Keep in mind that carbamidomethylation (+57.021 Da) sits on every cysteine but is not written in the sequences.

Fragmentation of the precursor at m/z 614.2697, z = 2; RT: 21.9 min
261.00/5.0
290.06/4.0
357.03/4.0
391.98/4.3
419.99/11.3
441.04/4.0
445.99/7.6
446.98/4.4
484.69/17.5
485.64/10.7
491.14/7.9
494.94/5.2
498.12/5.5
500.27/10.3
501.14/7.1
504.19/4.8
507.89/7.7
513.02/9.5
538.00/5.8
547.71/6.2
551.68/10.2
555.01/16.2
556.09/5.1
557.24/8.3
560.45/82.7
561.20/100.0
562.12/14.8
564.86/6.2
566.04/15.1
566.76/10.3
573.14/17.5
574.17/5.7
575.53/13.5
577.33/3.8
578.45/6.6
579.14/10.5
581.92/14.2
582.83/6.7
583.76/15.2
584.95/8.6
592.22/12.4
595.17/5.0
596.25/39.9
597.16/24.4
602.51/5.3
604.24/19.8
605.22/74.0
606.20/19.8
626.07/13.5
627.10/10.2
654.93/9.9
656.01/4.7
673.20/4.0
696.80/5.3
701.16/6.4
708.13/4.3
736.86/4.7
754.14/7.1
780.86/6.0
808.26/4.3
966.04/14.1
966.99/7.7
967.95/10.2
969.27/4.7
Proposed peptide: EETGGGAAGGFM(ox)K
Conf.: confident, 99%
Modified residues: oxidation on M12
Molecular formula: C50H78N14O20S
Precursor error: +0.9 ppm
Intensity explained: 12%
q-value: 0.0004
Identified fragments:
261.00/5.0 "unknown"
290.06/4.0 "unknown"
357.03/4.0 "unknown"
391.98/4.3 "unknown"
419.99/11.3 "unknown"
441.04/4.0 "y3"
445.99/7.6 "unknown"
446.98/4.4 "unknown"
484.69/17.5 "unknown"
485.64/10.7 "unknown"
491.14/7.9 "unknown"
494.94/5.2 "unknown"
498.12/5.5 "y4"
500.27/10.3 "unknown"
501.14/7.1 "unknown"
504.19/4.8 "unknown"
507.89/7.7 "unknown"
513.02/9.5 "unknown"
538.00/5.8 "unknown"
547.71/6.2 "unknown"
551.68/10.2 "unknown"
555.01/16.2 "unknown"
556.09/5.1 "unknown"
557.24/8.3 "unknown"
560.45/82.7 "unknown"
561.20/100.0 "unknown"
562.12/14.8 "unknown"
564.86/6.2 "unknown"
566.04/15.1 "unknown"
566.76/10.3 "unknown"
573.14/17.5 "unknown"
574.17/5.7 "unknown"
575.53/13.5 "unknown"
577.33/3.8 "unknown"
578.45/6.6 "unknown"
579.14/10.5 "unknown"
581.92/14.2 "unknown"
582.83/6.7 "unknown"
583.76/15.2 "unknown"
584.95/8.6 "unknown"
592.22/12.4 "unknown"
595.17/5.0 "unknown"
596.25/39.9 "unknown"
597.16/24.4 "unknown"
602.51/5.3 "unknown"
604.24/19.8 "unknown"
605.22/74.0 "prec-H2O^2+"
606.20/19.8 "unknown"
626.07/13.5 "y6"
627.10/10.2 "unknown"
654.93/9.9 "unknown"
656.01/4.7 "unknown"
673.20/4.0 "b8"
696.80/5.3 "unknown"
701.16/6.4 "unknown"
708.13/4.3 "unknown"
736.86/4.7 "unknown"
754.14/7.1 "unknown"
780.86/6.0 "unknown"
808.26/4.3 "unknown"
966.04/14.1 "unknown"
966.99/7.7 "unknown"
967.95/10.2 "unknown"
969.27/4.7 "unknown"

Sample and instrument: The protease used was trypsin. Method used for fragmentation: CID. Fragment tolerance: 0.5 m/z.